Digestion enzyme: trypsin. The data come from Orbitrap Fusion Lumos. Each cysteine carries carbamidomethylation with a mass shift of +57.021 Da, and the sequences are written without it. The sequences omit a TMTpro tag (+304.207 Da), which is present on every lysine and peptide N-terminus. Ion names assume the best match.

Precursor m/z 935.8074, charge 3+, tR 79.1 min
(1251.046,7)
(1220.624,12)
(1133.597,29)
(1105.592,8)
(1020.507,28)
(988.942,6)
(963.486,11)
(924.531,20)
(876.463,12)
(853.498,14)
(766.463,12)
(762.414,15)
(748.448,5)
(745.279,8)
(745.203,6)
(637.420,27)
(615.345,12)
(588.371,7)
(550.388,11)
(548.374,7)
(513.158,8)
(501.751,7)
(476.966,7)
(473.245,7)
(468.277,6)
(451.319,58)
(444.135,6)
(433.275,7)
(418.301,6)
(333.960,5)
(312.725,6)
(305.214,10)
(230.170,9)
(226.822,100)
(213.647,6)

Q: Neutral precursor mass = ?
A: 2804.400 Da, from (m/z − 1.00728) × 3.

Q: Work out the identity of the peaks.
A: 451.319: y1 +K | 550.388: y2 +V | 637.420: y3 +S | 766.463: y4 +E | 853.498: y5 +S | 924.531: y6 +A | 468.277: b1 +Y | 615.345: b2 +F | 762.414: b3 +F | 876.463: b4 +N | 963.486: b5 +S | 1020.507: b6 +G | 1133.597: b7 +I | 1220.624: b8 +S | 748.448: y4-H2O | 305.214: tag ion

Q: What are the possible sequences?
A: YFFNSGISSSDGDSLASESVK
Match confidence: very high, 99%

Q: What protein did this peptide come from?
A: RNA polymerase sigma-54 factor (rpoN, Q6MPK9), residues 402 to 422.